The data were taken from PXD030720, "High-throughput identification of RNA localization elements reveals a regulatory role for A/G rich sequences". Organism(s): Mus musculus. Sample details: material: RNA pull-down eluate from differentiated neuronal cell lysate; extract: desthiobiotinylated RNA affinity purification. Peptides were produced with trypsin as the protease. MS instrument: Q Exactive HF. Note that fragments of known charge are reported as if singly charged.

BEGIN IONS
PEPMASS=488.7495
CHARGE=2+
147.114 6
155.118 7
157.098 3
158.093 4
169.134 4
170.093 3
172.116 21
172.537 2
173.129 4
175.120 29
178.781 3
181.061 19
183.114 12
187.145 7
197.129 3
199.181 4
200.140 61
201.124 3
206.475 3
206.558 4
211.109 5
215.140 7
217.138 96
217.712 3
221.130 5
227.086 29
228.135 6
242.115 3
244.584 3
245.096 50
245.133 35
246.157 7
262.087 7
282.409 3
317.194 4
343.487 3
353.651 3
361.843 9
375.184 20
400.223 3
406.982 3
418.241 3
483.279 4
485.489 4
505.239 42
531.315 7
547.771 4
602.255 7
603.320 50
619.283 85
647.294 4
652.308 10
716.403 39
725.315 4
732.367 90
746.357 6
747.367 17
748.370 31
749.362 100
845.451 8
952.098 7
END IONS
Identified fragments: {"147.11": "y1", "505.24": "y4", "619.28": "y5", "732.37": "y6", "845.45": "y7", "245.13": "b2", "602.26": "y5-NH3", "217.14": "a2"}
Sequence: MILNGWDK
Certainty: high
Elemental formula: C44H69N11O12S
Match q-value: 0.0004
Precursor neutral mass: 975.484 Da
Residues the ladder does not order: G5-D7